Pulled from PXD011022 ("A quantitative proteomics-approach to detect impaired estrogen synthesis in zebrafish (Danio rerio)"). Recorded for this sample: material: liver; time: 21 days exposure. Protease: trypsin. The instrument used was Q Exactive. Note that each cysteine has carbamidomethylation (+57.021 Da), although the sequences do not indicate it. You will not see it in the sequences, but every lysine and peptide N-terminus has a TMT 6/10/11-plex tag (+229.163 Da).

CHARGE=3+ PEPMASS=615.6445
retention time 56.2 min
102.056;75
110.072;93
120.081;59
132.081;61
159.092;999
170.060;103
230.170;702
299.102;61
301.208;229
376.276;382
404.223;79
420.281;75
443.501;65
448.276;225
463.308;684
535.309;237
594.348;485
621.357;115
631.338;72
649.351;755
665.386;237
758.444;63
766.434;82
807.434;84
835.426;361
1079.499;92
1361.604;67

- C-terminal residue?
  That is lysine (K).

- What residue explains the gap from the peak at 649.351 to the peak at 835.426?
  The observed gap, 186.075, agrees with the residue mass of tryptophan (W), 186.079.

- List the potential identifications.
  AFSNWEDTAMSK
Match confidence: 99%
Other contenders: none

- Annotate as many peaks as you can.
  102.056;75 E immonium
110.072;93 n/a
120.081;59 F immonium
132.081;61 n/a
159.092;999 W immonium
170.060;103 n/a
230.170;702 intact tag
299.102;61 n/a
301.208;229 b1
376.276;382 y1
404.223;79 n/a
420.281;75 a2
443.501;65 n/a
448.276;225 b2
463.308;684 y2
535.309;237 b3
594.348;485 y3
621.357;115 a4
631.338;72 b4-H2O
649.351;755 b4
665.386;237 y4
758.444;63 n/a
766.434;82 y5
807.434;84 a5
835.426;361 b5
1079.499;92 b7
1361.604;67 n/a

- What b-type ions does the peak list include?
  b1, b2, b3, b4, b5 and b7.

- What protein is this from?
  Microsomal glutathione S-transferase 1 (mgst1.2, B0R1E9), residues 40 to 51.

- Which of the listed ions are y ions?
  y1, y2, y3, y4 and y5.